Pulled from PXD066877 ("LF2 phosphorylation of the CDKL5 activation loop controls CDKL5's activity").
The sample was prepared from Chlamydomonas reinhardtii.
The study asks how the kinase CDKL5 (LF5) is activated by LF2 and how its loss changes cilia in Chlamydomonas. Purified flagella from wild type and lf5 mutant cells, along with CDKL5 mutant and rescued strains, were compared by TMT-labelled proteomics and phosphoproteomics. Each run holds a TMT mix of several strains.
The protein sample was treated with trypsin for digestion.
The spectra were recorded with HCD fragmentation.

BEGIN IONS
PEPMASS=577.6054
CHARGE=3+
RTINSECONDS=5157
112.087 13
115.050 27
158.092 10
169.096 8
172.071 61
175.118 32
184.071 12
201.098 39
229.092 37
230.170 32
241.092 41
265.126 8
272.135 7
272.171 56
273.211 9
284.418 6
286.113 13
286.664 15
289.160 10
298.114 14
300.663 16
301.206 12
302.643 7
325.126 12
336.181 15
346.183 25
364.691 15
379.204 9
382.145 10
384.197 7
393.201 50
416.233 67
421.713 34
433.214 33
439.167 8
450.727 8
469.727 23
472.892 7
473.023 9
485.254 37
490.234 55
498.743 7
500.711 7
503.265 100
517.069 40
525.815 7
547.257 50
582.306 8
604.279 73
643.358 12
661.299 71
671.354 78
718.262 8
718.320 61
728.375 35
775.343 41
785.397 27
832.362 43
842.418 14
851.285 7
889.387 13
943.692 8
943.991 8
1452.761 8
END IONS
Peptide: (tmt)-ADSPAGGGGGGGGGGGSGGGR, 99%
PTMs: a TMT 6/10/11-plex tag on the N-terminus | Chemical formula: C63[13C]4H108N25[15N]O28 | Precursor mass error: +0.7 ppm | Taxon: Chlamydomonas reinhardtii | Neutral mass: 1729.794 Da | Order taken from the database: P4-A5
Peak annotations: [(175.118, "y1"), (289.160, "y3"), (346.183, "y4"), (433.214, "y5"), (490.234, "y6"), (547.257, "y7"), (604.279, "y8"), (302.643, "y8++"), (661.299, "y9"), (718.320, "y10"), (775.343, "y11"), (832.362, "y12"), (889.387, "y13"), (301.206, "b1"), (416.233, "b2"), (503.265, "b3"), (671.354, "b5"), (728.375, "b6"), (785.397, "b7"), (842.418, "b8"), (158.092, "y1-NH3"), (272.135, "y3-NH3"), (265.126, "y7-H2O++"), (485.254, "b3-H2O"), (582.306, "b4-H2O"), (273.211, "a1"), (643.358, "a5"), (115.050, "int(GG)"), (169.096, "int(PA)"), (172.071, "int(GGG)"), (229.092, "int(GGGG)"), (112.087, "R-NH3 immonium"), (230.170, "whole tag")]